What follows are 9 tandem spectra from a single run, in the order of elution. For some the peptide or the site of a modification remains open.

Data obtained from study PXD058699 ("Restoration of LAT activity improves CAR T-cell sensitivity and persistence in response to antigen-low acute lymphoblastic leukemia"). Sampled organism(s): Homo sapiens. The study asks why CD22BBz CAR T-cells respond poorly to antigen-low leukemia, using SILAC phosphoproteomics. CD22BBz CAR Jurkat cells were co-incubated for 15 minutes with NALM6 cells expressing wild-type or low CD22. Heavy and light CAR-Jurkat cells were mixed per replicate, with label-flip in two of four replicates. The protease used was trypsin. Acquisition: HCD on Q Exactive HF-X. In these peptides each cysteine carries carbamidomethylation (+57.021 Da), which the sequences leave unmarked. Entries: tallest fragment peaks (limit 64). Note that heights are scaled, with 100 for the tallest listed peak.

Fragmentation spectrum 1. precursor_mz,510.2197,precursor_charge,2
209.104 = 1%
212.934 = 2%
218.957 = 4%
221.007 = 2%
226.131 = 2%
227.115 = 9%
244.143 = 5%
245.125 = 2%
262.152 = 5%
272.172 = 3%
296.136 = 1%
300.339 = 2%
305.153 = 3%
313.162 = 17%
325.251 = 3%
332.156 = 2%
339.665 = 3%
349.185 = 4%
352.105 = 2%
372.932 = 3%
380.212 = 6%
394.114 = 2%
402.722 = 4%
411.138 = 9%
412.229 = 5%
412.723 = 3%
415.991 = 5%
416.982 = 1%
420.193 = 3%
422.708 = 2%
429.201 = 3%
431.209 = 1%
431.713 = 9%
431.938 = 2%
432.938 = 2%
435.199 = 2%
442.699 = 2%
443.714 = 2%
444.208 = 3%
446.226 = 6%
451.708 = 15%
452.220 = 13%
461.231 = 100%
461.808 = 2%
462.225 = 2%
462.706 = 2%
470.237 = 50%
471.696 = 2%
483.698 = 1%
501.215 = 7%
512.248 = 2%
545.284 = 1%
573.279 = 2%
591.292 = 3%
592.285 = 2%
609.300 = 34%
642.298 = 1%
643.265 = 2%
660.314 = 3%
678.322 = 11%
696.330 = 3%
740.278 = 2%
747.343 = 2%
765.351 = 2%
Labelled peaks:
| m/z | ion |
|---|---|
| 262.152 | y2 +SR |
| 349.185 | y3 +S |
| 512.248 | y4 +Y |
| 609.300 | y5 +P |
| 305.153 | y5++ |
| 244.143 | b2 +SR |
| 411.138 | b3 +S[+79.9663] |
| 245.125 | y2-NH3 |
| 332.156 | y3-NH3 |
| 591.292 | y5-H2O |
| 678.322 | y6-H3PO4 |
| 339.665 | y6-H3PO4++ |
| 226.131 | b2-H2O |
| 227.115 | b2-NH3 |
| 313.162 | b3-H3PO4 |
| 394.114 | b3-NH3 |
| 573.279 | b5-H3PO4 |
| 660.314 | b6-H3PO4 |
| 740.278 | b6-H2O |
| 747.343 | b7-H3PO4 |
| 461.231 | precursor-H3PO4++ |
| 501.215 | precursor-H2O++ |
Suggested sequence: SRS[+79.9663]PYSSR [99%]
Cleavages seen: 5 of 7 | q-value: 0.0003 | Taxon: Homo sapiens | Neutral mass: 1018.425 Da

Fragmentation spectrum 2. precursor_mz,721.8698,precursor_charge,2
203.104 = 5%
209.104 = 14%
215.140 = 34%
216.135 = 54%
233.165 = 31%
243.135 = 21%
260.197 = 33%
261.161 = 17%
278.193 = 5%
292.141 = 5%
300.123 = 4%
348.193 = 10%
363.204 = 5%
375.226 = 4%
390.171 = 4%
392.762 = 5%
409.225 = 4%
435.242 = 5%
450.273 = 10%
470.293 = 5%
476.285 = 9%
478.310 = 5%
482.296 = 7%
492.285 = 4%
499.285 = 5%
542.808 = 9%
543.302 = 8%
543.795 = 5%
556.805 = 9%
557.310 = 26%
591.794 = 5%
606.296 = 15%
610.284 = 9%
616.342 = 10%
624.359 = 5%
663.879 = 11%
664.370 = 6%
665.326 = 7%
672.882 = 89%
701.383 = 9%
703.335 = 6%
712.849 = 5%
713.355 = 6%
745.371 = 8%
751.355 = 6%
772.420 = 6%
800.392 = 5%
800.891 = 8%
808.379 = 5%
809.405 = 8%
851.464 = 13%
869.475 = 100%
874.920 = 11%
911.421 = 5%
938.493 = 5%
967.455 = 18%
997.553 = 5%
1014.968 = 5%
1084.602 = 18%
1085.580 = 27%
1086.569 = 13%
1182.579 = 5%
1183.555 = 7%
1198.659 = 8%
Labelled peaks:
| m/z | ion |
|---|---|
| 260.197 | y2 +LK |
| 375.226 | y3 +D |
| 967.455 | y8 |
| 1182.579 | y10 +SK |
| 591.794 | y10++ |
| 665.326 | y11++ +F |
| 261.161 | b2 +LF |
| 348.193 | b3 +S |
| 476.285 | b4 +K |
| 1183.555 | b10 |
| 701.383 | y6-H3PO4 |
| 772.420 | y7-H3PO4 |
| 869.475 | y8-H3PO4 |
| 435.242 | y8-H3PO4++ |
| 499.285 | y9-H3PO4++ |
| 1084.602 | y10-H3PO4 |
| 542.808 | y10-H3PO4++ |
| 616.342 | y11-H3PO4++ |
| 1198.659 | b11-H3PO4 |
| 233.165 | a2 |
| 672.882 | precursor-H3PO4++ |
| 713.355 | precursor-NH3++ |
| 216.135 | SK internal |
| 363.204 | FSK internal |
Suggested sequence: LFSKPAS[+79.9663]KEDLK [99%]
Cleavages seen: 6 of 11 | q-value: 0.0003 | Taxon: Homo sapiens | Neutral mass: 1441.725 Da

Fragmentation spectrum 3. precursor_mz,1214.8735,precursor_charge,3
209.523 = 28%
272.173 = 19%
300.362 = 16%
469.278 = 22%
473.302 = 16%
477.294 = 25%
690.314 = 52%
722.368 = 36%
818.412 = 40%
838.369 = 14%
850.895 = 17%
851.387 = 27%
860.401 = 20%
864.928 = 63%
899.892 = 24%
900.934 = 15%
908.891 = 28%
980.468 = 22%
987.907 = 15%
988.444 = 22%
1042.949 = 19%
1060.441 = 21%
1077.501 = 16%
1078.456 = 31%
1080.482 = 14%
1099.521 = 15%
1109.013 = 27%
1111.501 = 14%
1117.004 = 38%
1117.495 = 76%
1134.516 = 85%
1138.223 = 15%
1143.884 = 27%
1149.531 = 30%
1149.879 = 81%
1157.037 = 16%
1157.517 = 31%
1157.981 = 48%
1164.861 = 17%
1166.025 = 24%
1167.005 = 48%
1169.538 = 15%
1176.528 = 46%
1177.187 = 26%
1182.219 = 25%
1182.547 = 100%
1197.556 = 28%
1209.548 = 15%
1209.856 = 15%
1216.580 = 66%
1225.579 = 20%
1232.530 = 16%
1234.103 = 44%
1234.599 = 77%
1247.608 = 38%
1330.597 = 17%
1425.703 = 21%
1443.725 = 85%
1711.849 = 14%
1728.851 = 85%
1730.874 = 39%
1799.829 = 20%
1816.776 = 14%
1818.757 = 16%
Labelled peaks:
| m/z | ion |
|---|---|
| 690.314 | y6 |
| 818.412 | y7 +K |
| 1077.501 | y10 +GSD |
| 1134.516 | y11 +G |
| 1247.608 | y12 +I |
| 1443.725 | y14 +PV |
| 722.368 | y14++ |
| 1728.851 | y17 +PST |
| 864.928 | y17++ |
| 1157.037 | y24++ |
| 1234.103 | y26++ +PG |
| 1117.495 | y11-NH3 |
| 1425.703 | y14-H2O |
| 1711.849 | y17-NH3 |
| 1099.521 | y23-H2O++ |
| 1225.579 | y26-NH3++ |
| 1078.456 | b10-H3PO4 |
| 1232.530 | b12-H3PO4 |
| 1816.776 | b19-H3PO4 |
| 908.891 | b19-H3PO4++ |
| 1149.531 | b24-H3PO4++ |
| 1234.599 | b26-H3PO4++ |
| 1182.219 | precursor-H3PO4+++ |
| 1182.547 | precursor-H3PO4+++ 13C |
Suggested sequence: TSIKS[+79.9663]HMSGS[+79.9663]PGPGGSNTAPSTPVIGGSDKPGMEEK [20%]; alternatively TSIKSHMS[+79.9663]GS[+79.9663]PGPGGSNTAPSTPVIGGSDKPGMEEK [15%]; alternatively TS[+79.9663]IKSHMSGS[+79.9663]PGPGGSNTAPSTPVIGGSDKPGMEEK [10%]; alternatively T[+79.9663]SIKSHMSGS[+79.9663]PGPGGSNTAPSTPVIGGSDKPGMEEK [10%]
The doubt is over which residue is modified.
Neutral mass: 3641.599 Da

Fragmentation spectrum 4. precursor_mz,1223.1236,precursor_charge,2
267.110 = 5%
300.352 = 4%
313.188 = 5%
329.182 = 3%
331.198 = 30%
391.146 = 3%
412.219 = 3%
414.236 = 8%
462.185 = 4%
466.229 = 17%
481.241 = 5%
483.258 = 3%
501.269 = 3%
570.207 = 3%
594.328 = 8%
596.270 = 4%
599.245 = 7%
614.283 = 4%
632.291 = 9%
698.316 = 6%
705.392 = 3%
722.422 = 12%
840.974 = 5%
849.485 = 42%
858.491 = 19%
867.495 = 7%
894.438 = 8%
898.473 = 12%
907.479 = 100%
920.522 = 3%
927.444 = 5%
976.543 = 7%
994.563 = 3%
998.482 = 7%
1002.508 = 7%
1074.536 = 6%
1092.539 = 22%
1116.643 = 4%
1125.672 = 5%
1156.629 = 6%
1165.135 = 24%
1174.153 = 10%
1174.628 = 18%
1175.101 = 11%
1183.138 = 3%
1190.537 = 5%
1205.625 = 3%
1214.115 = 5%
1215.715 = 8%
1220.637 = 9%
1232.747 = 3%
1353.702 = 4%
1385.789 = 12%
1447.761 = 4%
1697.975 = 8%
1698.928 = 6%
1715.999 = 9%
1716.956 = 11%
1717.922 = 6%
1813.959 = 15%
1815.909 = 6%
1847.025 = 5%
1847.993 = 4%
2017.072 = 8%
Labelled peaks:
| m/z | ion |
|---|---|
| 331.198 | y3 +PSK |
| 599.245 | y5 +ST[+79.9663] |
| 698.316 | y6 +V |
| 894.438 | y8 +PV |
| 1092.539 | y10 +PT |
| 1220.637 | y11 +K |
| 1447.761 | y13 +NI |
| 1813.959 | y17 |
| 907.479 | y17++ |
| 329.182 | b4 |
| 632.291 | b7 +TSD |
| 927.444 | b10 +PPT |
| 998.482 | b11 +A |
| 1353.702 | b14 +NIK |
| 313.188 | y3-H2O |
| 414.236 | y4-H3PO4 |
| 501.269 | y5-H3PO4 |
| 994.563 | y10-H3PO4 |
| 1074.536 | y10-H2O |
| 858.491 | y17-H3PO4++ |
| 898.473 | y17-H2O++ |
| 412.219 | b5-H2O |
| 614.283 | b7-H2O |
| 2017.072 | b21-H3PO4 |
| 1214.115 | precursor-H2O++ |
| 391.146 | STSD internal |
| 481.241 | PPTAN internal |
| 594.328 | PPTANI internal |
Suggested sequence: GIASTSDPPTANIKPTPVVST[+79.9663]PSK [85%]
Cleavages seen: 10 of 23 | Taxon: Homo sapiens | Neutral mass: 2444.233 Da

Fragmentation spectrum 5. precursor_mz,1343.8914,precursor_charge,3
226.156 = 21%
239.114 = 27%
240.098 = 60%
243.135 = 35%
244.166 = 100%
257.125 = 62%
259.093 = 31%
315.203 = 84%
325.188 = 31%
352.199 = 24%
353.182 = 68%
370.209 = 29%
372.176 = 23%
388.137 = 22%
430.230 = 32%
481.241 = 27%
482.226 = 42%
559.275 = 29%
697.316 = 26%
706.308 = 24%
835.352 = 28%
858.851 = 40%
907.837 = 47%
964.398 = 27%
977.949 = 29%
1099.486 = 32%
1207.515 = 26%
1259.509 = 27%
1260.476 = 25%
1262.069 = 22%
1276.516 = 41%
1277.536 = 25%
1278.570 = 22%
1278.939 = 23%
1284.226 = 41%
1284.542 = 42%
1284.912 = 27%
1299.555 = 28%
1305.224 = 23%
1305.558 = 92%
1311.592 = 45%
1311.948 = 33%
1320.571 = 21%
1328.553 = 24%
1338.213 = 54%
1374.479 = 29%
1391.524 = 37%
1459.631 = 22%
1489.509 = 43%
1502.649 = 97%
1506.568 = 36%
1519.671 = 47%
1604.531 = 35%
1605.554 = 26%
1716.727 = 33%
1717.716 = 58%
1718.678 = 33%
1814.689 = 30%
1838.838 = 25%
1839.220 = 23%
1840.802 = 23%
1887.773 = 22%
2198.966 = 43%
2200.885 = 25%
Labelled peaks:
| m/z | ion |
|---|---|
| 244.166 | y2 +PK |
| 315.203 | y3 +A |
| 430.230 | y4 +D |
| 559.275 | y5 +E |
| 706.308 | y6 +M[+15.9949] |
| 835.352 | y7 +E |
| 964.398 | y8 +E |
| 1374.479 | y11 +NS[+79.9663]E |
| 1489.509 | y12 +D |
| 1604.531 | y13 +D |
| 1814.689 | y15 +PL |
| 907.837 | y15++ |
| 257.125 | b2 +QQ |
| 370.209 | b3 +L |
| 1519.671 | b12 |
| 226.156 | y2-H2O |
| 1391.524 | y12-H3PO4 |
| 1506.568 | y13-H3PO4 |
| 858.851 | y15-H3PO4++ |
| 239.114 | b2-H2O |
| 240.098 | b2-NH3 |
| 352.199 | b3-H2O |
| 353.182 | b3-NH3 |
| 481.241 | b4-H2O |
| 482.226 | b4-NH3 |
| 1259.509 | b10-NH3 |
| 1502.649 | b12-NH3 |
| 977.949 | b16-H2O++ |
| 2198.966 | b18-NH3 |
| 1099.486 | b18-H2O++ |
| 1262.069 | b21-H2O++ |
| 1338.213 | precursor-NH3+++ |
| 243.135 | LE internal |
| 259.093 | EE internal |
| 325.188 | NPL internal |
| 372.176 | LEE internal |
| 388.137 | EEE internal |
| 697.316 | PQIDEN internal |
Suggested sequence: QQLEEEEENFSRPQIDENPLDDNS[+79.9663]EEEM[+15.9949]EDAPK [90%]
Cleavages seen: 14 of 32 | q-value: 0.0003 | Taxon: Homo sapiens | Neutral mass: 4028.652 Da

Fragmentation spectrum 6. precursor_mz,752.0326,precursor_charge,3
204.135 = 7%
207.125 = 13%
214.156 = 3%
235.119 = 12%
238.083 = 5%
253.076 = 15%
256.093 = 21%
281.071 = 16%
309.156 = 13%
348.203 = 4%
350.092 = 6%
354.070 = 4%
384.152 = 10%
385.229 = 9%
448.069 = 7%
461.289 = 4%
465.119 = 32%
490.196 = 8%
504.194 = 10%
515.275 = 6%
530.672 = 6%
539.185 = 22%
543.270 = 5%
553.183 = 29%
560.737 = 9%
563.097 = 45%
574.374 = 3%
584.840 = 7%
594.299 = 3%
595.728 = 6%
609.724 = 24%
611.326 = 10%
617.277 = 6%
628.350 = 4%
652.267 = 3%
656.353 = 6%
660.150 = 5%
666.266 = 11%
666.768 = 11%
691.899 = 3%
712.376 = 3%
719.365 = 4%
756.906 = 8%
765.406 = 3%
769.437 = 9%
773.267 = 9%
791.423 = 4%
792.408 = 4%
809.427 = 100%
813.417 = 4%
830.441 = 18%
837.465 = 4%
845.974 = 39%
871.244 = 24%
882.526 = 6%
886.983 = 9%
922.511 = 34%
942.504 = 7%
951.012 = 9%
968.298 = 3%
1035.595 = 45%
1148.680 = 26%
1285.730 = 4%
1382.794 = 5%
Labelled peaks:
| m/z | ion |
|---|---|
| 204.135 | y2 +GK |
| 584.840 | y10++ |
| 756.906 | y13++ +TQD |
| 830.441 | y14++ +F |
| 886.983 | y15++ +I |
| 951.012 | y16++ +Q |
| 354.070 | b3 +S[+79.9663]GE |
| 942.504 | y16-NH3++ |
| 256.093 | b3-H3PO4 |
| 384.152 | b4-H3PO4 |
Suggested sequence: S[+79.9663]GEQIFTQDVRPEQLLEGK [90%]
Cleavages seen: 6 of 18 | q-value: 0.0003 | Taxon: Homo sapiens | Neutral mass: 2253.076 Da

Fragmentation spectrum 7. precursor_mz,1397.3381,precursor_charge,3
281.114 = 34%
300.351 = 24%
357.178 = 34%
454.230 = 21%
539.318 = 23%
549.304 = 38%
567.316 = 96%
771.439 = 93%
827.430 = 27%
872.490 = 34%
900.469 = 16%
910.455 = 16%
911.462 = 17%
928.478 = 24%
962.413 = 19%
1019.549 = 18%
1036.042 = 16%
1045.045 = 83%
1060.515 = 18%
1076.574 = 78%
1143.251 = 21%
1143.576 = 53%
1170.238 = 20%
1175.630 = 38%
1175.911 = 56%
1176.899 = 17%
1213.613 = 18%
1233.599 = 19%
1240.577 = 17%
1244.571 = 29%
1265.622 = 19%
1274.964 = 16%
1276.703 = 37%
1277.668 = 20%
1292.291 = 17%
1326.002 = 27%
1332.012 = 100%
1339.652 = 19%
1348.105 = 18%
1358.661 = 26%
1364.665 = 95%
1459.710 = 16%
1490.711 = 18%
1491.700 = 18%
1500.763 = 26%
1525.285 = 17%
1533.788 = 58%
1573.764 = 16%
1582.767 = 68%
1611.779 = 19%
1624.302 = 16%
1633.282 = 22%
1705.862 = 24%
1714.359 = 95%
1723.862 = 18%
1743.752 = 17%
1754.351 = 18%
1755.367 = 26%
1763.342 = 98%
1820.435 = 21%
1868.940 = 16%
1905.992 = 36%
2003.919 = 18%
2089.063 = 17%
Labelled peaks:
| m/z | ion |
|---|---|
| 771.439 | y7 |
| 872.490 | y8 +T |
| 1019.549 | y9 +F |
| 1076.574 | y10 +G |
| 1175.630 | y11 +V |
| 1276.703 | y12 +T |
| 1500.763 | y14 +SH |
| 911.462 | y17++ +SYA |
| 2089.063 | y20 +PGL |
| 1045.045 | y20++ |
| 1233.599 | y23++ +PIS[+79.9663] |
| 1490.711 | y28++ |
| 1582.767 | y30++ +PS |
| 1633.282 | y31++ +T |
| 1763.342 | y33++ +PY |
| 1036.042 | y20-H2O++ |
| 1533.788 | y30-H3PO4++ |
| 1573.764 | y30-H2O++ |
| 1624.302 | y31-H2O++ |
| 1714.359 | y33-H3PO4++ |
| 1754.351 | y33-H2O++ |
| 357.178 | b4-H3PO4 |
| 454.230 | b5-H3PO4 |
| 567.316 | b6-H3PO4 |
| 827.430 | b8-H3PO4 |
| 928.478 | b9-H3PO4 |
| 1723.862 | b17-H3PO4 |
| 2003.919 | b19-H3PO4 |
| 1364.665 | precursor-H3PO4+++ |
Suggested sequence: TVSS[+79.9663]PIPYTPSPSSSRPIS[+79.9663]PGLSYASHTVGFTPPTSLTR [65%]; alternatively T[+79.9663]VSSPIPYTPSPSSSRPIS[+79.9663]PGLSYASHTVGFTPPTSLTR [10%]; alternatively TVS[+79.9663]SPIPYTPSPSSSRPIS[+79.9663]PGLSYASHTVGFTPPTSLTR [10%]
The doubt is over which residue is modified.
Taxon: Homo sapiens | Neutral mass: 4188.992 Da

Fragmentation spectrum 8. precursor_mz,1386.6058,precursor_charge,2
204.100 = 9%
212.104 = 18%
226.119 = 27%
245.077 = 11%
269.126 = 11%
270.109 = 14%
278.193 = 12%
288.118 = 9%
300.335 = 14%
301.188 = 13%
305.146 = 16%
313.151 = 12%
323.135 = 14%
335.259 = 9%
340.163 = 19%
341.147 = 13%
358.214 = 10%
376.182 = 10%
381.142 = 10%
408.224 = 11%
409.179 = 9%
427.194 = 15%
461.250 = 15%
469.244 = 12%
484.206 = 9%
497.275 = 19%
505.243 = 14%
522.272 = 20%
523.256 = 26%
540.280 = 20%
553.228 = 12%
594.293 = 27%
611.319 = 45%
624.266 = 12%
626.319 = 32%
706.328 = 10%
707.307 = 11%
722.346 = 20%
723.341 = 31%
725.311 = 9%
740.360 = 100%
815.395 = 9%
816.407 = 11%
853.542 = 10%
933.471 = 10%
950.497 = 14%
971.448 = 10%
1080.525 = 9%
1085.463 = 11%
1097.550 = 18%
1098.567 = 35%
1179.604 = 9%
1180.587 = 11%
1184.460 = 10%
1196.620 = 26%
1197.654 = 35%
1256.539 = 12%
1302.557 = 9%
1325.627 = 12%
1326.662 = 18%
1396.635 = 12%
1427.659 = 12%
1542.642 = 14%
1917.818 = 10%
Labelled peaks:
| m/z | ion |
|---|---|
| 204.100 | y2 +AN |
| 305.146 | y3 +T |
| 376.182 | y4 +A |
| 212.104 | b2 +NP |
| 269.126 | b3 +G |
| 340.163 | b4 +A |
| 427.194 | b5 +S |
| 540.280 | b6 +L |
| 611.319 | b7 +A |
| 740.360 | b8 +E |
| 950.497 | b10 +PL |
| 288.118 | y3-NH3 |
| 323.135 | b4-NH3 |
| 409.179 | b5-H2O |
| 522.272 | b6-H2O |
| 523.256 | b6-NH3 |
| 594.293 | b7-NH3 |
| 722.346 | b8-H2O |
| 723.341 | b8-NH3 |
| 933.471 | b10-NH3 |
| 1179.604 | b12-NH3 |
| 226.119 | PGA internal |
| 245.077 | ED internal |
| 313.151 | PGAS internal |
| 358.214 | PLF internal |
| 497.275 | PGASLA internal |
Suggested sequence: NPGASLAEPLFVENDSSS[+79.9663]SGLEDATAN [25%]; alternatively NPGASLAEPLFVENDSS[+79.9663]SSGLEDATAN [25%]; alternatively NPGASLAEPLFVENDSSSS[+79.9663]GLEDATAN [25%]; alternatively NPGASLAEPLFVENDS[+79.9663]SSSGLEDATAN [20%]
The doubt is over which residue is modified.
Taxon: Homo sapiens | Neutral mass: 2771.197 Da

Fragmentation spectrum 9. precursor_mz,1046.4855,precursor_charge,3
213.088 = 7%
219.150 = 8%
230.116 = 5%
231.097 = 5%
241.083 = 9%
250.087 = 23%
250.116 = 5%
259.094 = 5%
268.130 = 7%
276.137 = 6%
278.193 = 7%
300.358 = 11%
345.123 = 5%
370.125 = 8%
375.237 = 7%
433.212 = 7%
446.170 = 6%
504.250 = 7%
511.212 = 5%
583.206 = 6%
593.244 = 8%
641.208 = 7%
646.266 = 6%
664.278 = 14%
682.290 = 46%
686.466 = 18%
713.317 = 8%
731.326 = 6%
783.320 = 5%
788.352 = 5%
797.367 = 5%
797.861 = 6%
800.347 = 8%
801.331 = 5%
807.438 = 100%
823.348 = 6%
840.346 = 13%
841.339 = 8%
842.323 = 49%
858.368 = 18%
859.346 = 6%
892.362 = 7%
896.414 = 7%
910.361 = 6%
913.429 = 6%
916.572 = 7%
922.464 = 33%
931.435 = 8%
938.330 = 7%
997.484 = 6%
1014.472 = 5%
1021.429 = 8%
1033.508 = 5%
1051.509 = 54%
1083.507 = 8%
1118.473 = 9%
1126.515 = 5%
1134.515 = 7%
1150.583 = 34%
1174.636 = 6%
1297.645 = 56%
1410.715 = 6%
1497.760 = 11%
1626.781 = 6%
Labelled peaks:
| m/z | ion |
|---|---|
| 375.237 | y3 +SLR |
| 807.438 | y7 |
| 922.464 | y8 +D |
| 1051.509 | y9 +E |
| 1150.583 | y10 +V |
| 1297.645 | y11 +F |
| 1410.715 | y12 +I |
| 1497.760 | y13 +S |
| 1626.781 | y14 +E |
| 230.116 | b2 +QT |
| 731.326 | b7 |
| 931.435 | b9 +SL |
| 1033.508 | y9-H2O |
| 213.088 | b2-NH3 |
| 713.317 | b7-H2O |
| 800.347 | b8-H2O |
| 801.331 | b8-NH3 |
| 913.429 | b9-H2O |
| 1014.472 | b10-H2O |
| 231.097 | TE internal |
| 433.212 | PYTA internal |
Suggested sequence: QTADDSLSLTS[+79.9663]PNTESIFVEDPYTASLR [70%]; alternatively QTADDSLSLT[+79.9663]SPNTESIFVEDPYTASLR [10%]; alternatively QTADDSLSLTSPNT[+79.9663]ESIFVEDPYTASLR [5%]
The doubt is over which residue is modified.
Taxon: Homo sapiens | Neutral mass: 3136.435 Da